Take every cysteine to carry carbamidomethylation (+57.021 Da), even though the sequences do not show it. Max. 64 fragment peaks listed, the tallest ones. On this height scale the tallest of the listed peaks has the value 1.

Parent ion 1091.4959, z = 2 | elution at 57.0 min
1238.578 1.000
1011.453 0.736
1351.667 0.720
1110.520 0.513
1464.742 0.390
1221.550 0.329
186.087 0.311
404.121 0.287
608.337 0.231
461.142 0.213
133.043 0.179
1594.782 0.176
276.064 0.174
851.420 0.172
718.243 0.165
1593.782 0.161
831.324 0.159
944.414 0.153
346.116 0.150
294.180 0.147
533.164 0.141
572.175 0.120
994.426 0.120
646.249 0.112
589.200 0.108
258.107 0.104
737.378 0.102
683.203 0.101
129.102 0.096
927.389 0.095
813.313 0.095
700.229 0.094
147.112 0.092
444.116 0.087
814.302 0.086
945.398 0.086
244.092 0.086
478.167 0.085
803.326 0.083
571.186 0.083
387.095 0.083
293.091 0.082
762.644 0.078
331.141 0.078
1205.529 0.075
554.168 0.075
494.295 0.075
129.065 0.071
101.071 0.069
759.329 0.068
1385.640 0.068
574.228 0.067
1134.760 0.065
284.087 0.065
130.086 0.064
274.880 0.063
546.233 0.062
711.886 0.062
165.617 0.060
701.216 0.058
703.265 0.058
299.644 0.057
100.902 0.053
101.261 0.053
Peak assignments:
147.112,y1
294.180,y2
494.295,y4
608.337,y5
737.378,y6
851.420,y7
1011.453,y8
1110.520,y9
1238.578,y10
1351.667,y11
1464.742,y12
1593.782,y13
186.087,b2
346.116,b3
461.142,b4
589.200,b5
718.243,b6
831.324,b7
944.414,b8
129.102,y1-18
130.086,y1-17
994.426,y8-17
1221.550,y10-17
444.116,b4-17
571.186,b5-18
572.175,b5-17
700.229,b6-18
701.216,b6-17
813.313,b7-18
814.302,b7-17
927.389,b8-17
803.326,a7
244.092,internal-DQ
258.107,internal-QE
276.064,internal-CD
404.121,internal-QCD
533.164,internal-CDQE
101.071,immonium Q
133.043,immonium C(cam)
1594.782,y13 M+1
Top hit: GQCDQELIQVCNENSLFK
Estimated confidence: 99%
Monoisotopic mass: 2180.9831 Da; Mass error: -2.7 ppm; Explained intensity: 83%; Stretches of unproven order: G1-Q2, S15-L16

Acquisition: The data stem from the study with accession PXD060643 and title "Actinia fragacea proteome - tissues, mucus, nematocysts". Sample species: Actinia fragacea. Recorded for this sample: extract: SDT buffer protein extract, trypsin digest. The peptides result from digestion with trypsin. Measurements were performed with Q Exactive HF as the instrument.